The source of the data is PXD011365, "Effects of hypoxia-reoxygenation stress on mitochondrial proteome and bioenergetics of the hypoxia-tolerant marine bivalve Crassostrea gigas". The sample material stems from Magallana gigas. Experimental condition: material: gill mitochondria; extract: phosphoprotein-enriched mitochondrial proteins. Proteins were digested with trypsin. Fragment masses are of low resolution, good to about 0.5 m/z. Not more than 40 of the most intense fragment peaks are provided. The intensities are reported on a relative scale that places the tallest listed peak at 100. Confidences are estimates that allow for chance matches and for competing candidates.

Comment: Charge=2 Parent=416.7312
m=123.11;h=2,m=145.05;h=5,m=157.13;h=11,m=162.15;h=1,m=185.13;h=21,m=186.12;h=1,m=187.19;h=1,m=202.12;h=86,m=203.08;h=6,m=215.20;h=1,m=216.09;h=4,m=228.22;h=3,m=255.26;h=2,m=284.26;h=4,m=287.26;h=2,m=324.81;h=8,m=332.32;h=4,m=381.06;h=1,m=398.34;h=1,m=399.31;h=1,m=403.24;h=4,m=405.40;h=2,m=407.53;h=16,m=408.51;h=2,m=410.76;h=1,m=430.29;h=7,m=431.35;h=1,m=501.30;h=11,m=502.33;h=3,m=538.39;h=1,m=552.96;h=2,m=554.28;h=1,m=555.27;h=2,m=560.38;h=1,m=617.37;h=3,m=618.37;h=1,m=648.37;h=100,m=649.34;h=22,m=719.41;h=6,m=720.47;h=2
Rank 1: LAFAPGEK (confident, 98%)
Monoisotopic mass: 831.4491 Da; Measured neutral mass: 831.448 Da
Fragment assignments: a2 = 157.13, b2 = 185.13, y6^2 = 324.81, b3 = 332.32, b4 = 403.24, prec-H2O^2 = 407.53, y4 = 430.29, y4 13C = 431.35, y5 = 501.30, y5 13C = 502.33, y6 = 648.37, y6 13C = 649.34, y7 = 719.41, y7 13C = 720.47